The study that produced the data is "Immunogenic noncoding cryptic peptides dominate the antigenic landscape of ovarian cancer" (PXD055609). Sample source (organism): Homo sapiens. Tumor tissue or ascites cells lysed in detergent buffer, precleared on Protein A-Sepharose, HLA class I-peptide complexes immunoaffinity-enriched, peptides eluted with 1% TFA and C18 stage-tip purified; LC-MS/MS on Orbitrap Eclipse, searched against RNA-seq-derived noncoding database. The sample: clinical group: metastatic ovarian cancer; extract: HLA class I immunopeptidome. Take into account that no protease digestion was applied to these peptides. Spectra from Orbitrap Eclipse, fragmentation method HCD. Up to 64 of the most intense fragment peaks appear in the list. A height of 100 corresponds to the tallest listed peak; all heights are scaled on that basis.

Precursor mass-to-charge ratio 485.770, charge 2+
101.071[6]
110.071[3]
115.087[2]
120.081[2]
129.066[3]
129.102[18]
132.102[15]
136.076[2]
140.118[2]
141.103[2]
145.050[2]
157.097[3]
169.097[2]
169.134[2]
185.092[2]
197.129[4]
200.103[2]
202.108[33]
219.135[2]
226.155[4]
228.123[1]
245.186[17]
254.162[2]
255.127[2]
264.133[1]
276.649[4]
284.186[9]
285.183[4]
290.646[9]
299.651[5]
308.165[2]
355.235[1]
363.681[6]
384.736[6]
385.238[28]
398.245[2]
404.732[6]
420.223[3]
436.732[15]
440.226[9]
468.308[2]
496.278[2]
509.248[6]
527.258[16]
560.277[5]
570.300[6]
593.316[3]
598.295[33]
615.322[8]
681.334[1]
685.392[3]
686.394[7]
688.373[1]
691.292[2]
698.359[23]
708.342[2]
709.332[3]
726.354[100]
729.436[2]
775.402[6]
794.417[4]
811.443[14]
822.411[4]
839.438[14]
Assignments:
  101.071 Imm-Q
  132.102 y1
  141.103 internal PA-CO
  169.097 internal PA
  200.103 internal AQ
  245.186 y2
  254.162 b2
  255.127 b5-H2O++
  264.133 b5++
  290.646 b6-H2O++
  299.651 b6++
  355.235 y3-H2O
  363.681 b7++
  420.223 b8++
  440.226 b4
  509.248 b5-H2O
  527.258 b5
  570.300 a6
  598.295 b6
  698.359 a7
  708.342 b7-H2O
  709.332 b7-NH3
  726.354 b7
  811.443 a8
  822.411 b8-NH3
  839.438 b8
Top candidate: RPADSAQLL - 0.99
Mods: none | Theoretical neutral mass: 969.5243 Da | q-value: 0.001 | Protein: Transcription factor E3 (TFE3, P19532) | Location: 30-38 | Protein's organism: Homo sapiens | Observed mass: 969.525 Da